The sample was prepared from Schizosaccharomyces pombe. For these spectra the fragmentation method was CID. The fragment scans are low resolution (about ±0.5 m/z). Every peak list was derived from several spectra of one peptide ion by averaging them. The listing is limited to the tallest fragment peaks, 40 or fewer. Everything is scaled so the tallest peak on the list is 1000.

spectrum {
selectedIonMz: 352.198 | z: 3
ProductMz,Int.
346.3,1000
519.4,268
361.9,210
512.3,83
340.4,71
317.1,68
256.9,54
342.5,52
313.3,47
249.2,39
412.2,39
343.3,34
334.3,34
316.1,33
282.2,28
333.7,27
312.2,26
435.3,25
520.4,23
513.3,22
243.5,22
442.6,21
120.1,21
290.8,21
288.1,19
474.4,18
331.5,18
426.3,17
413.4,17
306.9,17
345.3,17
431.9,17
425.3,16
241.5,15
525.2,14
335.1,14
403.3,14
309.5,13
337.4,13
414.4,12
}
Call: QGFPISIHR
P(correct): 99%
Modified residues: none
Formula: C48H75N15O12
Monoisotopic mass: 1053.5720 Da
Share of listed intensity explained: 61%
Stretches of unproven order: Q1-G2, S6-I7, H8-R9
Peak assignments:
120.1 Imm-F
256.9 y4 2+
312.2 y2
313.3 y5 2+
346.3 p-H2O 3+
361.9 y6 2+
412.2 b4-H2O
435.3 y7 2+
512.3 y4
513.3 y4 13C